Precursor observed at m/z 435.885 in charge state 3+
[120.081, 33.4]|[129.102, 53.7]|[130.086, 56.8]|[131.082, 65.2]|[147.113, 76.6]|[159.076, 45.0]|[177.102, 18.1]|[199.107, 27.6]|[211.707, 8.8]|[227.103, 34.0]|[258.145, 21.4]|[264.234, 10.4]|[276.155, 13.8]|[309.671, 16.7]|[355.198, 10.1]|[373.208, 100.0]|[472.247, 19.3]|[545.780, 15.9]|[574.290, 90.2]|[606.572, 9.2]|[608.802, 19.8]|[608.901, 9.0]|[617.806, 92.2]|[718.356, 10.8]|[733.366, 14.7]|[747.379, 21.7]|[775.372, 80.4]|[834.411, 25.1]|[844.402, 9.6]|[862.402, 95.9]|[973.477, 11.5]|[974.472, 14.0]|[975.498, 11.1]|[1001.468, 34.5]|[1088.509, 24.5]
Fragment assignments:
mz,ion
147.113,y1 +K
276.155,y2 +E
373.208,y3 +P
472.247,y8^2
545.780,y9^2 +F
574.290,y10^2 +G
617.806,y11^2 +S
159.076,b2 +AS
129.102,y1-H2O
130.086,y1-NH3
258.145,y2-H2O
355.198,y3-H2O
608.802,y11-H2O^2
131.082,a2
199.107,int EP-CO
227.103,int EP
120.081,immonium F
What it could be:
- ASGFDRGLEPEK: 0.99
Modified residues: none
Calculated mass: 1304.6361 Da
Bond coverage: 7 of 11
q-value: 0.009
Protein: Heterochromatin protein 1 (LOC113503218, A0A7E5WJE2)
Residues: 113-124
Taxon: Trichoplusia ni
Precursor neutral mass: 1304.633 Da

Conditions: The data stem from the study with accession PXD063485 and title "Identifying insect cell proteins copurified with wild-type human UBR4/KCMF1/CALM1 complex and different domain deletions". The biological source of the sample is Trichoplusia ni. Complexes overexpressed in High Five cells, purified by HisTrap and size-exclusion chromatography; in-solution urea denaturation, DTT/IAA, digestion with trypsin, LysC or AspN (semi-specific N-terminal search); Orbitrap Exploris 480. The sample: strain: High Five cells; material: purified recombinant human UBR4/KCMF1/CALM1 complex with copurified insect proteins; extract: HisTrap affinity and size-exclusion purification. Cleaved with trypsin. For these measurements the instrument was Orbitrap Exploris 480 and fragmentation was done by HCD.